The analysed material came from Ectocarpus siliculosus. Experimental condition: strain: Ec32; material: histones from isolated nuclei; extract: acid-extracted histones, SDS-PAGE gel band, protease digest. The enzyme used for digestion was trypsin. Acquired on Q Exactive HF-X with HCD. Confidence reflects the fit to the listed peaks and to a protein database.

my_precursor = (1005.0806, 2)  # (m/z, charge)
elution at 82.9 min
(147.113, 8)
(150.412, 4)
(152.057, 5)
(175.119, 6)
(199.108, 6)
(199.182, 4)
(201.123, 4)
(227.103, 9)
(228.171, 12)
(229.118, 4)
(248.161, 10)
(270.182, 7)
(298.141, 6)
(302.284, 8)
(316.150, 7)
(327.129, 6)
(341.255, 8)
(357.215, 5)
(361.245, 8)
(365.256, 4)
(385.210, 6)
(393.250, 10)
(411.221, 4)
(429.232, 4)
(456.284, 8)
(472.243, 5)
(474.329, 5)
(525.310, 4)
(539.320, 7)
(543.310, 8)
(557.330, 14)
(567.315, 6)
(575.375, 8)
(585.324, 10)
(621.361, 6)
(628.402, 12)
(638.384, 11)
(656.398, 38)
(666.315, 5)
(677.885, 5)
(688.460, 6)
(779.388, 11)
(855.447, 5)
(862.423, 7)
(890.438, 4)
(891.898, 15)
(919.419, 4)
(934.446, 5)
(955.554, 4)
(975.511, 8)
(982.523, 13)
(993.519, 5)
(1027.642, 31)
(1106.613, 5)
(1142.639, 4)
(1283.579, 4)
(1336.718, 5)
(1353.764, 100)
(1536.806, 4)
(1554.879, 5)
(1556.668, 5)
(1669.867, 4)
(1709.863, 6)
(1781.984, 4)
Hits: {"VKLDSIPNDPELLTILTK": "99%"}
Calculated monoisotopic mass: 2008.1456 Da; Bond coverage: 13 of 17; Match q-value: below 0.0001; Protein's organism: Ectocarpus siliculosus; Precursor neutral mass: 2008.147 Da
Fragment ions:
m/z 147.113: y1
m/z 199.108: int(PE-CO)
m/z 201.123: int(SI)
m/z 227.103: int(PE)
m/z 228.171: b2
m/z 229.118: int(LD)
m/z 248.161: y2
m/z 298.141: int(LDS-H2O)
m/z 316.150: int(LDS)
m/z 327.129: int(PND)
m/z 341.255: b3
m/z 357.215: int(KLD)
m/z 361.245: y3
m/z 429.232: int(LDSI)
m/z 456.284: b4
m/z 474.329: y4
m/z 525.310: b5-H2O
m/z 543.310: b5
m/z 575.375: y5
m/z 628.402: a6
m/z 638.384: b6-H2O
m/z 656.398: b6
m/z 666.315: int(PNDPEL)
m/z 688.460: y6
m/z 955.554: y17++
m/z 982.523: b9
m/z 1027.642: y9
m/z 1353.764: y12
m/z 1781.984: y16